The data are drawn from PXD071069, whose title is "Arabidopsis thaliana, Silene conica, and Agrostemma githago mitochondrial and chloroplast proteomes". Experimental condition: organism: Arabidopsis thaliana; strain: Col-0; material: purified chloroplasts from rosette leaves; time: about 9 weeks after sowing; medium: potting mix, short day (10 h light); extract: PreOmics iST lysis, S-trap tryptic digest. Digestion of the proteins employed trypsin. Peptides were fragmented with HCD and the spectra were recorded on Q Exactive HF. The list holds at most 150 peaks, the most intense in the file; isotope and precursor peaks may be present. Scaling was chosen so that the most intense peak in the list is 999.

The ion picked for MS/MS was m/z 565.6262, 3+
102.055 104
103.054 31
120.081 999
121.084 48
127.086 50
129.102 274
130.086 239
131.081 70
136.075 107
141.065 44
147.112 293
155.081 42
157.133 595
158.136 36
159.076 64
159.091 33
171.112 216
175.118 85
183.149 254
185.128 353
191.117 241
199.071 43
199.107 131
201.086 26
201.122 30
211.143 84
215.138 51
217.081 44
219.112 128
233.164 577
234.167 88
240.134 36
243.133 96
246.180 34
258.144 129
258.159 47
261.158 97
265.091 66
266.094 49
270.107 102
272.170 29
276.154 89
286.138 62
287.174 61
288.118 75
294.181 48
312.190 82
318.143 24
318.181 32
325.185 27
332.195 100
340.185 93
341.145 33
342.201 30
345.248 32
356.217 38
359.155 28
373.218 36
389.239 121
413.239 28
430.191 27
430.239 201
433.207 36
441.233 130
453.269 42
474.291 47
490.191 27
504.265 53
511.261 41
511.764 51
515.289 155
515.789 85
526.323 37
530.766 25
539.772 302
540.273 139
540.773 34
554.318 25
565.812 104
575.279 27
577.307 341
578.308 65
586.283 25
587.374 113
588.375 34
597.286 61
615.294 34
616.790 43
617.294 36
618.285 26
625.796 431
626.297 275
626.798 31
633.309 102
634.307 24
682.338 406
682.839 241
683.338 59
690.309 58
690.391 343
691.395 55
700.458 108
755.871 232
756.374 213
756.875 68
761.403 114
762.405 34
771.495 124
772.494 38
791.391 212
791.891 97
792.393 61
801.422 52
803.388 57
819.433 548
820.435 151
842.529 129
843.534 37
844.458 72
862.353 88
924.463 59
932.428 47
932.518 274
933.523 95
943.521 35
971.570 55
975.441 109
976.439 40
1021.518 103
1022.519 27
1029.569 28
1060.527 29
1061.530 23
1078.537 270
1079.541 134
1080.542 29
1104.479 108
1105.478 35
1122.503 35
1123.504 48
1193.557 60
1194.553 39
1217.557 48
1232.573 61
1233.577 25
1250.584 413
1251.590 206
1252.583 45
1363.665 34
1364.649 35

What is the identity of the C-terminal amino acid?
Lysine, K.

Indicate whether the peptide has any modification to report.
No modifications to list.

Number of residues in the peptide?
A total of 15 residues.

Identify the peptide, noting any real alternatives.
IAFIGDGPYKEDLEK (prob. 99%)

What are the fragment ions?
immonium E (102.055), immonium F (120.081), immonium F isotope (121.084), internal GP-CO (127.086), y1-H2O+ (129.102), y1-NH3+ (130.086), immonium Y (136.075), y1+ (147.112), internal GP (155.081), a2+ (157.133), a2+ isotope (158.136), internal IG (171.112), b2+ (185.128), internal AF-CO (191.117), internal LE-CO (215.138), internal AF (219.112), internal FI-CO (233.164), internal FI-CO isotope (234.167), internal LE (243.133), y2-H2O+ (258.144), internal FI (261.158), internal DGP (270.107), y2+ (276.154), internal IGD (286.138), internal GPY (318.143), internal FIG (318.181), b3+ (332.195), y3+ (389.239), internal FIGD (433.207), y4+ (504.265), y8++ (511.261), y8++ isotope (511.764), y9-H2O++ (530.766), y9++ (539.772), y9++ isotope (540.273), y9++ 2nd isotope (540.773), y10++ (597.286), y5-H2O+ (615.294), y11-H2O++ (616.790), y11-H2O++ isotope (617.294), y11++ (625.796), y11++ isotope (626.297), y11++ 2nd isotope (626.798), y5+ (633.309), y5+ isotope (634.307), y12++ (682.338), y12++ isotope (682.839), y12++ 2nd isotope (683.338), y13++ (755.871), y13++ isotope (756.374), y13++ 2nd isotope (756.875), y6+ (761.403), y6+ isotope (762.405), y14++ (791.391), y14++ isotope (791.891), y14++ 2nd isotope (792.393), y7+ (924.463), y8+ (1021.518), y8+ isotope (1022.519), y9-H2O+ (1060.527), y9-H2O+ isotope (1061.530), y9+ (1078.537), y9+ isotope (1079.541), y9+ 2nd isotope (1080.542), y10+ (1193.557), y10+ isotope (1194.553), y11-H2O+ (1232.573), y11-H2O+ isotope (1233.577), y11+ (1250.584), y11+ isotope (1251.590), y11+ 2nd isotope (1252.583), y12+ (1363.665)

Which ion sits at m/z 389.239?
m/z 389.239: y3+, the last 3 residues (LEK), charge 1+.

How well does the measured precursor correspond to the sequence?
The calculated m/z equals 565.6260; accordingly, the error equals +0.3 ppm.

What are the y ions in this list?
y1, y2, y3, y4, y5, y6, y7, y8, y9, y10, y11, y12, y13 and y14.

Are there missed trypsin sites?
Missed cleavage count: 1; located after K10.